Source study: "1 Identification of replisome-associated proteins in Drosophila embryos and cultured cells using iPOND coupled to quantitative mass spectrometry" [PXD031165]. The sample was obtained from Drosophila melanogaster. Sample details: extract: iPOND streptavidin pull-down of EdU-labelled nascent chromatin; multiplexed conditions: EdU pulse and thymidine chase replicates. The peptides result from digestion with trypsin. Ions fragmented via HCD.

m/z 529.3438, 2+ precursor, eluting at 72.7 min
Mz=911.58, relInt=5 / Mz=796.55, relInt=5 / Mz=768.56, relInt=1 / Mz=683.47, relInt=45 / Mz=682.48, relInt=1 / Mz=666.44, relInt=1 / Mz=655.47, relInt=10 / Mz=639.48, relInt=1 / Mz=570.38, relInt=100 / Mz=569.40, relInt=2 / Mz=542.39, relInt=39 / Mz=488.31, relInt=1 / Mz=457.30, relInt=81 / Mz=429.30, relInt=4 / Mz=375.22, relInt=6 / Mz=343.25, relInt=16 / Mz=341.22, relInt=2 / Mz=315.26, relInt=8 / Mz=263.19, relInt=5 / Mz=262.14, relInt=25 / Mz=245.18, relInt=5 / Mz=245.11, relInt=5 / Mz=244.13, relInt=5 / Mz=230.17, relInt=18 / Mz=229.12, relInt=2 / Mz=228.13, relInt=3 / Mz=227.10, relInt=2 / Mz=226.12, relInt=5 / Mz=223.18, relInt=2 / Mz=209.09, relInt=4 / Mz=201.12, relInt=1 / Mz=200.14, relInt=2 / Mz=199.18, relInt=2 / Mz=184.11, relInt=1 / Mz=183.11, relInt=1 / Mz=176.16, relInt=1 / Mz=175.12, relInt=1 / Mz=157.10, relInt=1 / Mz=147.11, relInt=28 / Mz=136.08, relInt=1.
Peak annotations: 262.14 -> y3+ | 375.22 -> y4+ | 488.31 -> y5+ | 457.30 -> b2+ | 570.38 -> b3+ | 683.47 -> b4+ | 796.55 -> b5+ | 244.13 -> y3-H2O+ | 666.44 -> b4-NH3+ | 429.30 -> a2+ | 542.39 -> a3+ | 655.47 -> a4+ | 768.56 -> a5+ | 230.17 -> intact tag
Leading candidate: [+229.1629]-VQLILVSG
Conf.: 95%
Also possible: none found
Modified residues: a TMT 6/10/11-plex tag on the N-terminus
Elemental formula: C46[13C]4H89N10[15N]O13
Monoisotopic mass: 1056.6746 Da
Error: -1.5 ppm
Matched intensity: 76%
Neutral mass: 1056.673 Da
Specificity: one end was not made by the enzyme
Order not fixed by the main ion series: V1-Q2, V6-G8